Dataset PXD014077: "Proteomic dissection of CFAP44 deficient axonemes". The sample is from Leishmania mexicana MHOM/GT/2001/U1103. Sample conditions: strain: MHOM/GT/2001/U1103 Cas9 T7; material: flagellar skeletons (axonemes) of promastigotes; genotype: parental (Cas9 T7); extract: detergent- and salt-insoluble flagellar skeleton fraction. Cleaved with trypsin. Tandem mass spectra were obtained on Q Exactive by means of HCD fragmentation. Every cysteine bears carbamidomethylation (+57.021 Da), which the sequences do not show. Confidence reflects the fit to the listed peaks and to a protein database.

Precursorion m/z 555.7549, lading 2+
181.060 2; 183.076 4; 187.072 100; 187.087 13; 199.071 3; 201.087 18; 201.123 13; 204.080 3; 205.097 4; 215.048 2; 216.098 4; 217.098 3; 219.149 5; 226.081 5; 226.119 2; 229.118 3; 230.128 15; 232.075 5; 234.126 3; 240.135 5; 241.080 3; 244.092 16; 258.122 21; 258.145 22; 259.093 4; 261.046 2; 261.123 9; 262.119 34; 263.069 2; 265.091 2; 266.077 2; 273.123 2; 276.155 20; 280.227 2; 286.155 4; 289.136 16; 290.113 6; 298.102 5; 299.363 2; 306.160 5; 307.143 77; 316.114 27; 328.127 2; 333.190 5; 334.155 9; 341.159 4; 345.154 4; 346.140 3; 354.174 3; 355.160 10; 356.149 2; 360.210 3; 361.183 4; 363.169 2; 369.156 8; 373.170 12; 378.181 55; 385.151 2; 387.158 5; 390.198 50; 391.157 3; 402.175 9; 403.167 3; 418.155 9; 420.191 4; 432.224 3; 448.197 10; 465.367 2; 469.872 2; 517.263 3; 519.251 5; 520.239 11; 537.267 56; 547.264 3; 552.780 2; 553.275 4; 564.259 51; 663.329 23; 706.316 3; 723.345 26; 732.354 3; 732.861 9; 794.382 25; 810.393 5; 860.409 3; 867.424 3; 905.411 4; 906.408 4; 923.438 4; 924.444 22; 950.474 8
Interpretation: GEGGFVWACK
Probability correct: 98%
Modified residues: only the fixed ones | Chemical formula: C50H71N13O14S | Calculated mass: 1109.4964 Da | Precursor mass error: -1.1 ppm | Bond coverage: 7 of 9 | Residues the ladder does not order: G1-E2, C9-K10
Peak annotations:
307.143	y2
378.181	y3
564.259	y4
663.329	y5
810.393	y6
867.424	y7
924.444	y8
187.072	b2
244.092	b3
290.113	y2-NH3
226.081	b3-H2O
216.098	a3
262.119	int. GGF
418.155	int. WAC